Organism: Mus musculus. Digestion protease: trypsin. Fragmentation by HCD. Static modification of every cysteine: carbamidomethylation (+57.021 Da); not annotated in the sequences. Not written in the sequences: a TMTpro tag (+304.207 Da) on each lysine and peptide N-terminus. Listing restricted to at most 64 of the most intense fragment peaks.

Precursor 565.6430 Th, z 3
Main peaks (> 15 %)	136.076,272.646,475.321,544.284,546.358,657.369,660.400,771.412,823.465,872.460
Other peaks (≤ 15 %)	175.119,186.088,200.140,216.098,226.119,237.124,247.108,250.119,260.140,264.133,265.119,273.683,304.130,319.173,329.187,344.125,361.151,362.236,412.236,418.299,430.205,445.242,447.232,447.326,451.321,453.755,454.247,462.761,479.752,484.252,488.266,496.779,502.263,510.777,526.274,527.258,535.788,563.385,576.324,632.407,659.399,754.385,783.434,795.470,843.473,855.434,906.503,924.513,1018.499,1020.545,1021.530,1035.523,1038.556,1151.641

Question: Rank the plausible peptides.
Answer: GLANYTNLPQGSR
Posterior probability: 99%

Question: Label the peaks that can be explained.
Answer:
  136.076 imm Y
  175.119 y1
  186.088 AN internal
  216.098 TN internal
  226.119 PQ internal
  237.124 YT-CO internal
  247.108 YT-H2O internal
  264.133 y5-NH3 2+
  265.119 YT internal
  272.646 y5 2+
  319.173 y3
  329.187 y6 2+
  362.236 b1
  430.205 y4-NH3
  447.232 y4
  447.326 a2
  475.321 b2
  526.274 y5-H2O
  527.258 y5-NH3
  544.284 y5
  546.358 b3
  632.407 a4
  657.369 y6
  660.400 b4
  754.385 y7-NH3
  771.412 y7
  795.470 a5
  823.465 b5
  855.434 y8-NH3
  872.460 y8
  906.503 b6-H2O
  924.513 b6
  1018.499 y9-NH3
  1020.545 b7-H2O
  1021.530 b7-NH3
  1035.523 y9
  1038.556 b7
  1151.641 b8